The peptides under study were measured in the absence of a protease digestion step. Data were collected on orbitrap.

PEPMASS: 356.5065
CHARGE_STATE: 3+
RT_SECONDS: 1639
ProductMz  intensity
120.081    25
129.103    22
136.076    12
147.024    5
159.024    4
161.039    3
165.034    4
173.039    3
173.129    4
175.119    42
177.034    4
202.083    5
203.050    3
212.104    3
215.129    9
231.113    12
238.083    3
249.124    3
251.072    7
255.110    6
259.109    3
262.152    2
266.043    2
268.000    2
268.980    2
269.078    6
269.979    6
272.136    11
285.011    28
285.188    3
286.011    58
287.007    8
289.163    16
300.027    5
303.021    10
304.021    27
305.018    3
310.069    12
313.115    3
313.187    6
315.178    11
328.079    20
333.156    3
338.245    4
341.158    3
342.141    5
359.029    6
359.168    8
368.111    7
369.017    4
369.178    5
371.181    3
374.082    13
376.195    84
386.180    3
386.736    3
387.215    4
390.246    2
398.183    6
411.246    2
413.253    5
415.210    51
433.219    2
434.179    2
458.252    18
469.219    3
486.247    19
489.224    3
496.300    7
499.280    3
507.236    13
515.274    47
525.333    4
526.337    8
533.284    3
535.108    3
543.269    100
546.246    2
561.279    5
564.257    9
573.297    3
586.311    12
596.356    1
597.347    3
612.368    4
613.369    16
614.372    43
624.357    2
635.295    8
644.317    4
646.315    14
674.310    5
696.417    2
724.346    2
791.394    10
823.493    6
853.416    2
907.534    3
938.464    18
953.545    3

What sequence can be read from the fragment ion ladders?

Precursor neutral mass is 1066.498 Da (m/z 356.5065, charge state 3+).

y-ion ladder, read starting at the C-terminus, from H2O plus a proton (19.018):
y1 175.119: +156.101 = R
y2 289.163: +114.044 = N
y3 376.195: +87.032 = S
y4 507.236: +131.041 = M
y5 564.257: +57.021 = G
y6 635.295: +71.038 = A
y7 791.394: +156.099 = R
y8 938.464: +147.070 = F
From the final y ion to the full peptide (MH+): 129.04 = E

b series (read from the N-terminus; start 1.007, a proton):
b ion 433.219: +432.212 = a gap, left open
b ion 561.279: +128.060 = possibly Q, or A + G (order not shown)

Matched peptide: EFRAGMSNR. Calculated mass: 1066.498 Da.

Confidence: 99%
Explained peaks: y1 (175.12) | y2 (289.16) | y3 (376.20) | y4 (507.24) | y5 (564.26) | y6 (635.30) | y7 (791.39) | y8 (938.46) | b3 (433.22) | b5 (561.28) | y2-17 (272.14) | y3-17 (359.17) | y4-18 (489.22) | y5-18 (546.25) | b2-18 (259.11) | b3-18 (415.21) | b4-18 (486.25) | b5-18 (543.27) | b6-18 (674.31) | a2 (249.12) | a5 (533.28) | internal SN (202.08) | Imm-F (120.08)